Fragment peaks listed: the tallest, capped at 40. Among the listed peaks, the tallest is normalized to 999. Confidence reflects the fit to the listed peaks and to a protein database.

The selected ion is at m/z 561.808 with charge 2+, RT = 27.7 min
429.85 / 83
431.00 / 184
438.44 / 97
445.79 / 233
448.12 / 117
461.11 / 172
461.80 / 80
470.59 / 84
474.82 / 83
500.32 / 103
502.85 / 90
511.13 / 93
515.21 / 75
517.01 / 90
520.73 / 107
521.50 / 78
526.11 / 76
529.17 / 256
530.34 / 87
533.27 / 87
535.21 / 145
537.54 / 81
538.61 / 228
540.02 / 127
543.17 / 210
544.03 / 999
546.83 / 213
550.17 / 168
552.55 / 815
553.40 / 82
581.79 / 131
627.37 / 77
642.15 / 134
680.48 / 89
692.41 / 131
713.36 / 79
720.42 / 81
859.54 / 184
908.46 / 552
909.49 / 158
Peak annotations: 552.55 [precursor-18^2+] | 692.41 [y6] | 908.46 [y8] | 909.49 [y8 isotope]
Candidate: ITSEGVFLEK, probability 60%; or another sequence or form, probability 40%

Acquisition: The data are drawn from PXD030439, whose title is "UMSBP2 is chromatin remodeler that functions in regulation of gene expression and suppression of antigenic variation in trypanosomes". Derived from Trypanosoma brucei. Conditions of this sample: material: cell lysate; treatment: affinity pull-down with TbUMSBP2 bait; extract: high-salt eluate, SDS-PAGE gel band, tryptic digest. Protease for the digest: trypsin. The fragmentation method was CID, and the measurements were made on LTQ Orbitrap. Fragments were measured at unit resolution, so match them within 0.5 m/z.